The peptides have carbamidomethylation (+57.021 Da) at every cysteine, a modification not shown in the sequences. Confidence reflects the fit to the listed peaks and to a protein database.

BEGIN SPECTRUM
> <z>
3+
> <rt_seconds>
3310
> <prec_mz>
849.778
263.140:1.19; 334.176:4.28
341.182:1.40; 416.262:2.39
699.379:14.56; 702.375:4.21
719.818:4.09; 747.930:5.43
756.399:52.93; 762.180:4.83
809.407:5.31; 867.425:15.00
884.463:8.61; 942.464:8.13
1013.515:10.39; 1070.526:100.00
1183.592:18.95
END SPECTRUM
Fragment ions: 416.26 = y4; 699.38 = y7; 756.40 = y8; 884.46 = y9; 1013.52 = y10; 1070.53 = y11; 1183.59 = y12; 263.14 = b2; 334.18 = b3; 809.41 = b8; 341.18 = y7-H2O++; 867.43 = y9-NH3
First choice: YVALYGAAGTGALGVLGEQGPADAVAR
Estimated confidence: 90%
Bonds covered: 10 of 26; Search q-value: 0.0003; Protein's organism: Clavibacter nebraskensis

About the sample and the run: Species of origin: Clavibacter nebraskensis NCPPB 2581. Recorded for this sample: material: bacterial secretome; strain: DOAB232 (weakly aggressive); medium: tomato xylem sap (non-host). Peptides were generated by digestion with trypsin. Instrument for these spectra: Q Exactive.